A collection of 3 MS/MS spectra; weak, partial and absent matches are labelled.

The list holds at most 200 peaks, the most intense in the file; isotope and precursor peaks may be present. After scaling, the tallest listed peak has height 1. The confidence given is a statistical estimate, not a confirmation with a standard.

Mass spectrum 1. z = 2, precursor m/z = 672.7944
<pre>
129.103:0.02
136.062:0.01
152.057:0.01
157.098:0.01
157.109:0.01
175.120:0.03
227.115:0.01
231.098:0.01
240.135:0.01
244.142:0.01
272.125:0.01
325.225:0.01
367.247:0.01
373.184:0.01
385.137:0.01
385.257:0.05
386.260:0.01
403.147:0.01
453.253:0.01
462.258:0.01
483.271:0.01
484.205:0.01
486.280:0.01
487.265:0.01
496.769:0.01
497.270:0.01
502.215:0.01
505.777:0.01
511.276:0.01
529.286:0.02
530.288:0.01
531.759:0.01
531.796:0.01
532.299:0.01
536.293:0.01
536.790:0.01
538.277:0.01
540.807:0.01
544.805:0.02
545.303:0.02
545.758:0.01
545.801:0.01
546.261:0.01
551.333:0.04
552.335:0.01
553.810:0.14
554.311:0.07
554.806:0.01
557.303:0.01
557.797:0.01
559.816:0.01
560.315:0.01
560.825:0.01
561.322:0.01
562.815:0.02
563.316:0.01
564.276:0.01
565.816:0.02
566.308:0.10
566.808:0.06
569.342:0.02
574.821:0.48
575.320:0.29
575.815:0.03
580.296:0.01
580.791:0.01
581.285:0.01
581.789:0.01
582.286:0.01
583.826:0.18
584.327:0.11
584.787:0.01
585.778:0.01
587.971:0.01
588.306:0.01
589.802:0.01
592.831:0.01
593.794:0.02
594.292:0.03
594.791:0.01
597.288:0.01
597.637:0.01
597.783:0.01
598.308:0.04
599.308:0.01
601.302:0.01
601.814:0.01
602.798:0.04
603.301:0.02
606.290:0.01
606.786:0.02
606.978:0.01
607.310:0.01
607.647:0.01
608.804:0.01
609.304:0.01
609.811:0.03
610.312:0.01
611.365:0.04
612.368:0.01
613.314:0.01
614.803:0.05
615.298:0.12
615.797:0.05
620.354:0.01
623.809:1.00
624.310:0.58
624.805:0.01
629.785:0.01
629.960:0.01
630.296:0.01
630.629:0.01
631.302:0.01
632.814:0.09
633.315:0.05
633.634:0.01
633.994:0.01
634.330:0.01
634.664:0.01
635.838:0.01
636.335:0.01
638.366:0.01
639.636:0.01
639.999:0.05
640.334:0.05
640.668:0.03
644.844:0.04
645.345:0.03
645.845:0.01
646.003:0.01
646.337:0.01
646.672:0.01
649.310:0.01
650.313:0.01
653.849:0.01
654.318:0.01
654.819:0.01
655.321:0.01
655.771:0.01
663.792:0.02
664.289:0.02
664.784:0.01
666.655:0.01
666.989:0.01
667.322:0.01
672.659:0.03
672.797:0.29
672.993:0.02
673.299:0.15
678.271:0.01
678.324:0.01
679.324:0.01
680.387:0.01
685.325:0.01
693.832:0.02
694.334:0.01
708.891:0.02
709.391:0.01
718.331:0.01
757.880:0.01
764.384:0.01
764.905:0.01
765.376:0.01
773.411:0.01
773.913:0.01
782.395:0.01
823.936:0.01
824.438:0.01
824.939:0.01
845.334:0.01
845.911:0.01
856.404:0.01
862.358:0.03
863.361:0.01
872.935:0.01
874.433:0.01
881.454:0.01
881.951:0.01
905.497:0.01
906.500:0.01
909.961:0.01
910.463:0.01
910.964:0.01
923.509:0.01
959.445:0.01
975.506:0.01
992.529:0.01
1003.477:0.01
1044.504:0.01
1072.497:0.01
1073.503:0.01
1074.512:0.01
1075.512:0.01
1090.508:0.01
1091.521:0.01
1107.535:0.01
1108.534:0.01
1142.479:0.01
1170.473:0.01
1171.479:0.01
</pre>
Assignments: none made
Best match: unidentified

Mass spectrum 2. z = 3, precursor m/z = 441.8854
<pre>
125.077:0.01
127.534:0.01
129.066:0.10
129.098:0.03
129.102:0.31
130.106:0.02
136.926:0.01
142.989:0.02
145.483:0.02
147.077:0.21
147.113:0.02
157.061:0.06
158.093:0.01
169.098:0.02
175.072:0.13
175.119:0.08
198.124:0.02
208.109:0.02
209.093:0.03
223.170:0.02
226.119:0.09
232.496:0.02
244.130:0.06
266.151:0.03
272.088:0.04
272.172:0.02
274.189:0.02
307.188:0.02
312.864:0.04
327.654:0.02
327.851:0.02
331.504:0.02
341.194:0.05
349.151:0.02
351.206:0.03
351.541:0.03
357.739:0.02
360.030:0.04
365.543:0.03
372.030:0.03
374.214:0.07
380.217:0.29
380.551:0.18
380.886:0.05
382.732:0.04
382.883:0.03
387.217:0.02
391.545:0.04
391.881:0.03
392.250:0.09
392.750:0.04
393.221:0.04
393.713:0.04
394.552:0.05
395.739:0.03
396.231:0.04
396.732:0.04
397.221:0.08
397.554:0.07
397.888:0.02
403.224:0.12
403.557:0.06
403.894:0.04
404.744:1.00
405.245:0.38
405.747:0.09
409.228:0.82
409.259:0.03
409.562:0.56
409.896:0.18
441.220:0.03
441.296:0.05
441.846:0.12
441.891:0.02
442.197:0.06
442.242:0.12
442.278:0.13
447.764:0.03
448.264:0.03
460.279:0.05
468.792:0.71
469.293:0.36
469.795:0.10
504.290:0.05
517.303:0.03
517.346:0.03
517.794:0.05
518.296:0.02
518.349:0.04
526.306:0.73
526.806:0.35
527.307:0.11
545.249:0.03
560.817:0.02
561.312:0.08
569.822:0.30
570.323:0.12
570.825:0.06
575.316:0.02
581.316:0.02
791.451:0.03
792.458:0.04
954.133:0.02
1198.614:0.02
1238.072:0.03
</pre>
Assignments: 404.744 [y7-H3PO4++], 409.228 [p-H3PO4+++], 526.306 [y9-H3PO4++], 468.792 [y8-H3PO4++], 409.562 [p-H3PO4+++ 13C], 405.245 [y7-H3PO4++ 13C], 469.293 [y8-H3PO4++ 13C], 526.806 [y9-H3PO4++ 13C], 569.822 [y10-H3PO4++], 147.077 [a2], 409.896 [p-H3PO4+++ 13C2], 175.072 [b2], 570.323 [y10-H3PO4++ 13C], 527.307 [y9-H3PO4++ 13C2], 469.795 [y8-H3PO4++ 13C2], 405.747 [y7-H3PO4++ 13C2], 175.119 [y1], 244.130 [internal-DK], 570.825 [y10-H3PO4++ 13C2], 157.061 [b2-H2O], 517.794 [y8++], 341.194 [y3-H3PO4], 272.088 [b3-H2O], 441.891 [p+++], 518.296 [y8++ 13C], 158.093 [y1-NH3]
Best match: SSDKPIRTPS[Phospho]R
Estimated confidence: 0.60
Other contenders: SSDKPIRT[Phospho]PSR (confidence 0.35)
The doubt is over which residue is modified.

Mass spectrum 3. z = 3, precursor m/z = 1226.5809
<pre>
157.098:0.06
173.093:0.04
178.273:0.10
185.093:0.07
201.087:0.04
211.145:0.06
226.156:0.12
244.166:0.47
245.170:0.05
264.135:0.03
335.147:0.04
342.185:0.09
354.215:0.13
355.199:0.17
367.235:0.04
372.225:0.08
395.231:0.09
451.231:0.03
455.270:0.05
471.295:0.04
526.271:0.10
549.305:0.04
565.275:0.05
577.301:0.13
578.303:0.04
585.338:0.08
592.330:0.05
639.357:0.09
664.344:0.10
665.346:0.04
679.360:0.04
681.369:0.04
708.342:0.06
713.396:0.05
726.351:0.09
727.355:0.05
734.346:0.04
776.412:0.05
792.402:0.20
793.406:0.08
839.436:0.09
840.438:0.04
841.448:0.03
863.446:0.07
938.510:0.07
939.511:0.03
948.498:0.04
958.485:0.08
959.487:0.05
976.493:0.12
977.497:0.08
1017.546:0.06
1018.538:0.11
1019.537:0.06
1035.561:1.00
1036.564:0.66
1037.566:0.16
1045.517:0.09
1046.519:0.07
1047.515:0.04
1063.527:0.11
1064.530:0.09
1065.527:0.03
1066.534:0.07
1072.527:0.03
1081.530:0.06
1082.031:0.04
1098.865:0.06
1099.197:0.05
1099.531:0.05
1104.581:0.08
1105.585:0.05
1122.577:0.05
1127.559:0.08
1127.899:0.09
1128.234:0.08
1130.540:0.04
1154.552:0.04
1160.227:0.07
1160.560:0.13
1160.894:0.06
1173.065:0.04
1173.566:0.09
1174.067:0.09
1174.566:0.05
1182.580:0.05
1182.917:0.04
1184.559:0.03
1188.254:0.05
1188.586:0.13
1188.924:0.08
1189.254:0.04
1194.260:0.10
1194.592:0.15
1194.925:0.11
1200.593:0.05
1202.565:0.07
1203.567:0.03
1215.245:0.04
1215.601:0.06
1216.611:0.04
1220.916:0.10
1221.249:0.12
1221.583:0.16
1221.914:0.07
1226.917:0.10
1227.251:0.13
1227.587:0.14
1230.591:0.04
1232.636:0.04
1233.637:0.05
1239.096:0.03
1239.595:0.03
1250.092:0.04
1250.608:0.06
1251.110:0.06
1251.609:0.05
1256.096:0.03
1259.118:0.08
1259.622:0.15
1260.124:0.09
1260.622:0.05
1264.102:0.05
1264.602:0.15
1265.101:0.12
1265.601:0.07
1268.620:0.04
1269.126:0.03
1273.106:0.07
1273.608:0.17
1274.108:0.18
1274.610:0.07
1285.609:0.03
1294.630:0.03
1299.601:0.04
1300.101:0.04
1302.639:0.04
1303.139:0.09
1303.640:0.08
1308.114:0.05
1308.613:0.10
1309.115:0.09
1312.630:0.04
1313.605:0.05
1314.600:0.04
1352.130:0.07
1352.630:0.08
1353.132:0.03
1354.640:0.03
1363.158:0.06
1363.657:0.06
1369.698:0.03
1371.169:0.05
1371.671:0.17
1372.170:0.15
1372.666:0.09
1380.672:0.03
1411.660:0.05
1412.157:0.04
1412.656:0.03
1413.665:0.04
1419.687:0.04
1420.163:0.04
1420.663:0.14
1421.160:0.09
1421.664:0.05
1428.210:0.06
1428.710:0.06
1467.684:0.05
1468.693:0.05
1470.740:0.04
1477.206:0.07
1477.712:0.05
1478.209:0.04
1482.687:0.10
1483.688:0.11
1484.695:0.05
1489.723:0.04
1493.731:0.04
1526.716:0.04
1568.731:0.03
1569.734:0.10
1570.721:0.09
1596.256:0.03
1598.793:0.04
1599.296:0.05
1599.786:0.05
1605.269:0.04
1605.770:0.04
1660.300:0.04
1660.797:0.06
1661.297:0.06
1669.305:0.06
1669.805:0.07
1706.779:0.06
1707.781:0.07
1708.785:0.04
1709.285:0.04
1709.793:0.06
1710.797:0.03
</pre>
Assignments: 1035.561 [y9], 1036.564 [y9 13C], 244.166 [y2], 1274.108 [b23-H3PO4++ 13C2], 1273.608 [b23-H3PO4++ 13C], 355.199 [y3-NH3], 1037.566 [y9 13C2], 1221.583 [p-NH3+++ 13C2], 1259.622 [y22-H3PO4++ 13C], 577.301 [b6-H2O], 354.215 [y3-H2O], 1221.249 [p-NH3+++ 13C], 976.493 [b9], 226.156 [y2-H2O], 1063.527 [b10], 1018.538 [y9-NH3], 1220.916 [p-NH3+++], 1308.613 [y22++ 13C], 664.344 [internal-PPQQNV], 526.271 [internal-PSPLM], 1260.124 [y22-H3PO4++ 13C2], 395.231 [internal-PSPL], 342.185 [internal-PLM], 1303.139 [y23-H3PO4++ 13C], 639.357 [internal-PSPLMI], 1045.517 [b10-H2O], 726.351 [b7], 1064.530 [b10 13C], 839.436 [b8], 1309.115 [y22++ 13C2], 585.338 [y5], 977.497 [b9 13C], 1104.581 [y10-H3PO4], 1303.640 [y23-H3PO4++ 13C2], 958.485 [b9-H2O], 1259.118 [y22-H3PO4++], 372.225 [y3], 938.510 [y8], 1046.519 [b10-H2O 13C], 1273.106 [b23-H3PO4++], 185.093 [internal-PS], 1274.610 [b23-H3PO4++ 13C3], 1202.565 [y10], 1221.914 [p-NH3+++ 13C3], 708.342 [b7-H2O], 157.098 [internal-PS-CO], 211.145 [internal-PL], 1019.537 [y9-NH3 13C], 1105.585 [y10-H3PO4 13C], 1467.684 [y12], 1260.622 [y22-H3PO4++ 13C3], 713.396 [y6], 565.275 [internal-PPQQN], 1308.114 [y22++], 1371.169 [y24-H3PO4++], 245.170 [y2 13C], 1313.605 [y11-NH3], 1468.693 [y12 13C], 959.487 [b9-H2O 13C], 1411.660 [y24-NH3++], 1233.637 [y11-H3PO4 13C], 727.355 [b7 13C], 455.270 [internal-PLMI], 592.330 [internal-PLMIH], 840.438 [b8 13C], 1470.740 [y13-H3PO4], 948.498 [a9], 679.360 [internal-PLMIHS], 471.295 [y4], 1314.600 [y11-NH3 13C], 1232.636 [y11-H3PO4], 1419.687 [b13], 578.303 [b6-H2O 13C], 734.346 [y12++], 1302.639 [y23-H3PO4++], 1047.515 [b10-H2O 13C2], 1299.601 [y22-NH3++], 173.093 [a2], 665.346 [internal-PPQQNV 13C], 1420.163 [y24++], 201.087 [b2], 1412.157 [y24-NH3++ 13C], 1300.101 [y22-NH3++ 13C], 841.448 [b8 13C2], 1065.527 [b10 13C2], 1568.731 [y13], 1184.559 [y10-H2O], 1203.567 [y10 13C], 939.511 [y8 13C], 1412.656 [y24-NH3++ 13C2], 1369.698 [y12-H3PO4], 451.231 [internal-PPQQ]
Best match: EAPSPLMIHSPQMSQFQSLTHQS[Phospho]PPQQNVQPK
Estimated confidence: 0.98
Other contenders: none
Theoretical neutral mass: 3676.7168 Da; Explained intensity: 55%; Backbone bonds with an ion: 16 of 31; Order not fixed by the main ion series: E1-A2, P3-M7, P11-M13, S14-L19, H21-Q22, P25-Q26, P31-K32

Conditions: Species listed for the study: Saccharomyces cerevisiae and Homo sapiens. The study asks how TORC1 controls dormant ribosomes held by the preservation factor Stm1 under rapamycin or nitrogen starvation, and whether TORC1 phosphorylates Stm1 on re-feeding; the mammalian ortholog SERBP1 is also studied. Instrument = Orbitrap Fusion Lumos.